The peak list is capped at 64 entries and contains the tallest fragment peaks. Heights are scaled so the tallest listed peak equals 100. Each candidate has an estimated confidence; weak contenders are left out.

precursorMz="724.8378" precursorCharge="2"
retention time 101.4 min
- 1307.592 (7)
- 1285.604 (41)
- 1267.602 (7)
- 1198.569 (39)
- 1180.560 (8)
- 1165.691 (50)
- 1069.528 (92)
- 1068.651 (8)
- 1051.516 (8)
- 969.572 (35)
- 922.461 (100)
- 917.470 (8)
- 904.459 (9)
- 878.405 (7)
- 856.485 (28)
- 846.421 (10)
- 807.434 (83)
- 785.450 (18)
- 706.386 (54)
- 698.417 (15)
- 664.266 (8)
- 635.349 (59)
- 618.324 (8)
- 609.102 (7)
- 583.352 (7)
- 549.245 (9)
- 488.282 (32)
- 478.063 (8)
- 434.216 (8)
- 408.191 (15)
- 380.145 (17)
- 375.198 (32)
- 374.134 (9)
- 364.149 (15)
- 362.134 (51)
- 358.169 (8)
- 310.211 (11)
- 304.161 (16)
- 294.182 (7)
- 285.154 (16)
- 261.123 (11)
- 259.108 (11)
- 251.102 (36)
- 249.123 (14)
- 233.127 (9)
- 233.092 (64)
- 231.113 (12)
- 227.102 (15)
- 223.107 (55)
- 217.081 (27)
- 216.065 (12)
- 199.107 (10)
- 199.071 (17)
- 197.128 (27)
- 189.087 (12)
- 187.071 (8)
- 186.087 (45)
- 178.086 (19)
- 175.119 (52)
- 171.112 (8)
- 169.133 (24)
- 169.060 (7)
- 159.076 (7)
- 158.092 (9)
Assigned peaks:
y1-17: 158.09
y1: 175.12
int SE-28: 189.09
int SE-18: 199.07
int SE: 217.08
a2: 223.11
b2-18: 233.09
b2: 251.10
y2: 304.16
y3-17: 358.17
b3-18: 362.13
int SEF: 364.15
y3: 375.20
b3: 380.15
y4: 488.28
y5-17: 618.32
y5: 635.35
y6: 706.39
y7: 807.43
y8-18: 904.46
y8: 922.46
y9-18: 1051.52
y9: 1069.53
y10-18: 1180.56
y10: 1198.57
y11-18: 1267.60
y11: 1285.60
Interpretation: YSEFDTAFLAER
Match confidence: 99%
PTMs: none | Theoretical neutral mass: 1447.6620 Da | Bond coverage: 11 of 11 | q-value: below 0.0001 | Neutral mass: 1447.661 Da
Likely interfering peptide: VANAPYFVPETTTLDDQMR/3 at m/z 723.35, with b2 171.11, b3 285.15, y3 434.22, y4 549.25, y5 664.27, y7 878.41

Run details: The study covers Alteromonas macleodii and Ruegeria pomeroyi DSS-3. Conditions of this sample: strain: DSS-3; material: cells; medium: acetate. Enzymatic digestion was performed using trypsin. Data acquired on Orbitrap Fusion.